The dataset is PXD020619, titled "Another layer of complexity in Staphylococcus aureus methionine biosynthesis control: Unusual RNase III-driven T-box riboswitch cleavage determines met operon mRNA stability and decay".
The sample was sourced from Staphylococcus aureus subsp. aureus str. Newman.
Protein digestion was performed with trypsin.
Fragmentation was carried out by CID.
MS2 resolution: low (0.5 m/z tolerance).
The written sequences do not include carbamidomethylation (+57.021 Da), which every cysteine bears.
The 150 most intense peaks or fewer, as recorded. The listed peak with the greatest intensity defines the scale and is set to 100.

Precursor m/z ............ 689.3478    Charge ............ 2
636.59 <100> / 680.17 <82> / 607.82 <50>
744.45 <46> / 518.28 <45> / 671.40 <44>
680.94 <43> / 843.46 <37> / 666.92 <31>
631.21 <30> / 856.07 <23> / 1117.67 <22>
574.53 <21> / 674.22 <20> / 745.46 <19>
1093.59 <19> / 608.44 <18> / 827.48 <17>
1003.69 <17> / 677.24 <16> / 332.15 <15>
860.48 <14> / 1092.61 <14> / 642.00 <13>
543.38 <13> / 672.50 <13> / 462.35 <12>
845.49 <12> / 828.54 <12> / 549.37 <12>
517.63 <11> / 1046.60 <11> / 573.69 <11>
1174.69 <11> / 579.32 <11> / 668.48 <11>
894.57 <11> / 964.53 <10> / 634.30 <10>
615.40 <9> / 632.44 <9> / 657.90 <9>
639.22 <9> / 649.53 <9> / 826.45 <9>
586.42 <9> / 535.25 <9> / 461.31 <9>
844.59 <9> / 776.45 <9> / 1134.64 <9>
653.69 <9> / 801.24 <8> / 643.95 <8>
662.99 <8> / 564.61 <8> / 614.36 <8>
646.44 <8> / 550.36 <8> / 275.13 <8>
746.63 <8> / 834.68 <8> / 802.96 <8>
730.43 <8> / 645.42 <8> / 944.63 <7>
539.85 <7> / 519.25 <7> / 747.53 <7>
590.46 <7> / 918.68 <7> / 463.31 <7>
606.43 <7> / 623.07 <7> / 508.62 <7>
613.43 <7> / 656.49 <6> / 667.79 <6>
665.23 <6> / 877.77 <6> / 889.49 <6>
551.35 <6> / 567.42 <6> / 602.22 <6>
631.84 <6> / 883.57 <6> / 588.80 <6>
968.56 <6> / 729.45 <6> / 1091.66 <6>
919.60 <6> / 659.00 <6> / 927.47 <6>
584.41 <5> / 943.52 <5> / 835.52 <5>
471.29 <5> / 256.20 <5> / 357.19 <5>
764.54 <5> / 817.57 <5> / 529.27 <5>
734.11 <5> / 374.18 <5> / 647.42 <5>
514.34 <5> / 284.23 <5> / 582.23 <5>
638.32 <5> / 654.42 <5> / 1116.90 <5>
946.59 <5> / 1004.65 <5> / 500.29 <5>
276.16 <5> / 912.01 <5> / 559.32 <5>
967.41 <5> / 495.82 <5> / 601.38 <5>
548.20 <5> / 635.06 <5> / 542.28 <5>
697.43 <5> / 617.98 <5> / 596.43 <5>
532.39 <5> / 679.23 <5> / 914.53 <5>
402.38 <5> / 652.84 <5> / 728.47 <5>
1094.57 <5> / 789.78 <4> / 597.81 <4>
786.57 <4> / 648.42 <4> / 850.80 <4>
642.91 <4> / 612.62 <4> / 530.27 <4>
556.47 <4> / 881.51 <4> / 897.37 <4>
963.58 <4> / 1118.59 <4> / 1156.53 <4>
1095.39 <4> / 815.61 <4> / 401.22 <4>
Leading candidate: no peptide assigned
Observed mass: 1376.681 Da